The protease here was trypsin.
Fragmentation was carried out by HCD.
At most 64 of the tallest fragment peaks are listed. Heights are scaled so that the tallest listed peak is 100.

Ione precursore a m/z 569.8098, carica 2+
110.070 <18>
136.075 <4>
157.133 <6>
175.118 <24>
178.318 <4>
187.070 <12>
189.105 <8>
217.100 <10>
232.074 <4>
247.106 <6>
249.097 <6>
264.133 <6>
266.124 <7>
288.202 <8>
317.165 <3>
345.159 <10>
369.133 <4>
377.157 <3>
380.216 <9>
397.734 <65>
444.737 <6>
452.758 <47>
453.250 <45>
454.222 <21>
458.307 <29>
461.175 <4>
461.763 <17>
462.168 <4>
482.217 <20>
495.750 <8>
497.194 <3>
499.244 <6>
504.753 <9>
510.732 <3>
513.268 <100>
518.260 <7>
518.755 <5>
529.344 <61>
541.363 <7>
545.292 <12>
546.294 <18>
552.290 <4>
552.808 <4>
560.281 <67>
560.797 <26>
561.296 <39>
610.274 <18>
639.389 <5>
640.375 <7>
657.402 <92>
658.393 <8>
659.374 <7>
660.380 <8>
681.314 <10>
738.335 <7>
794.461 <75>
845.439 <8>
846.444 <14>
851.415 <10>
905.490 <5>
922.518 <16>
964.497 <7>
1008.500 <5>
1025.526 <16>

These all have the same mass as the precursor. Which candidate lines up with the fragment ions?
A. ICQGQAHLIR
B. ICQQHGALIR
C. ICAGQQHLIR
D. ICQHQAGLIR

The answer is ICQHQAGLIR, option D.

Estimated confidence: confident, 99%
Assigned peaks: imm(H) (110.070) | y1 (175.118) | a2 (189.105) | b2 (217.100) | int CQ (232.074) | int QH (266.124) | y2 (288.202) | a3 (317.165) | b3 (345.159) | int CQH (369.133) | y7(2+) (397.734) | y8-NH3(2+) (453.250) | a4 (454.222) | y4 (458.307) | y8(2+) (461.763) | b4 (482.217) | int CQHQ (497.194) | y9-NH3(2+) (504.753) | y9(2+) (513.268) | y5 (529.344) | precursor-NH3(2+) (561.296) | b5 (610.274) | y6-NH3 (640.375) | y6 (657.402) | b6 (681.314) | b7 (738.335) | y7 (794.461) | b8 (851.415) | y8-NH3 (905.490) | y8 (922.518) | b9 (964.497) | y9-NH3 (1008.500) | y9 (1025.526)